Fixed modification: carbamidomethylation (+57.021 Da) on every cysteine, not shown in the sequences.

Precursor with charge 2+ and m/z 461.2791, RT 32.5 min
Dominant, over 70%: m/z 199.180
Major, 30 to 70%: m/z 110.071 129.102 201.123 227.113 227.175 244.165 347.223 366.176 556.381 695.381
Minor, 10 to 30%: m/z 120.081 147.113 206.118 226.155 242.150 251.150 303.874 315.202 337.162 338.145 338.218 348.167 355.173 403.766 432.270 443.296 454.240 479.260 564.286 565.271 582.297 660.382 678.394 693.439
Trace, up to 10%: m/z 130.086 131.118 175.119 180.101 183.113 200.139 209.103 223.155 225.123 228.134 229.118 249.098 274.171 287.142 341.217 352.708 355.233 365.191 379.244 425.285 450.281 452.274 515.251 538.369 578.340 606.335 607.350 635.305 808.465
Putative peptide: DLHLKAPK (prob. 0.99)
Modifications: none
Molecular formula: C42H72N12O11
Explained intensity: 50%
Cleavages seen: 7 of 7
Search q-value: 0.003
From protein: Neuroblast differentiation-associated protein AHNAK (AHNAK, Q09666)
Organism: Homo sapiens
Measured neutral mass: 920.544 Da
Order not fixed by the main ion series: none
Peak annotations: 110.07 [immonium H], 347.22 [y6^2], 244.17 [y2], 366.18 [b3], 129.10 [y1-H2O], 201.12 [a2], 556.38 [y5], 147.11 [y1], 226.16 [y2-H2O], 251.15 [int LH], 315.20 [y3], 693.44 [y6], 678.39 [b6], 479.26 [b4], 443.30 [y4], 660.38 [b6-H2O], 403.77 [y7^2], 348.17 [b3-H2O], 130.09 [y1-NH3], 450.28 [int HLKA], 607.35 [b5], 452.27 [precursor-H2O^2], 223.16 [int LH-CO], 229.12 [b2], 425.29 [y4-H2O], 200.14 [int KA], 379.24 [int HLK]

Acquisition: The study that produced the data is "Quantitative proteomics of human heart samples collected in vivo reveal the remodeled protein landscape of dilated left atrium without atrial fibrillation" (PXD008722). Material from Homo sapiens was analysed. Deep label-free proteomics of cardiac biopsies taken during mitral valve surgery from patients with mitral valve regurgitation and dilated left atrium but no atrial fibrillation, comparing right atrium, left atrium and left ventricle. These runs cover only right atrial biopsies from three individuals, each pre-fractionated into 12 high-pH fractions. Sample details: material: right atrium biopsy; clinical group: mitral valve regurgitation; fraction: 2. The peptides result from digestion with trypsin. Instrument: Q Exactive, HCD.